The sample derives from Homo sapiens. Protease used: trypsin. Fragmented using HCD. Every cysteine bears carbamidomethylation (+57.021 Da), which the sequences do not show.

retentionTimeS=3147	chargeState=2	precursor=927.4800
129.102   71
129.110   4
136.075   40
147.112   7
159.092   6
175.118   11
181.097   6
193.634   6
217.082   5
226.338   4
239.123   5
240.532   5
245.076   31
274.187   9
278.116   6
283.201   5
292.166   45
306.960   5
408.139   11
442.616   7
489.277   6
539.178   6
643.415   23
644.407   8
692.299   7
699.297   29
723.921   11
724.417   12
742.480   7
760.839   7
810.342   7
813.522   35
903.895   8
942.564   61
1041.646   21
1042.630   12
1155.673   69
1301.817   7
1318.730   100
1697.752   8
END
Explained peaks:
| m/z | ion |
|---|---|
| 136.075 | Y immonium |
| 175.118 | y1 |
| 217.082 | a2 |
| 245.076 | b2 |
| 278.116 | internal YN |
| 292.166 | internal YK |
| 408.139 | b3 |
| 643.415 | y5 |
| 699.297 | b5 |
| 723.921 | y12(2+) |
| 724.417 | y12(2+)+i |
| 742.480 | y6 |
| 813.522 | y7 |
| 942.564 | y8 |
| 1041.646 | y9 |
| 1155.673 | y10 |
| 1318.730 | y11 |
ID: DEYKYNVEAVELLIR
Assignment confidence: 90%
Mods: none
Organism: Homo sapiens
Observed mass: 1852.945 Da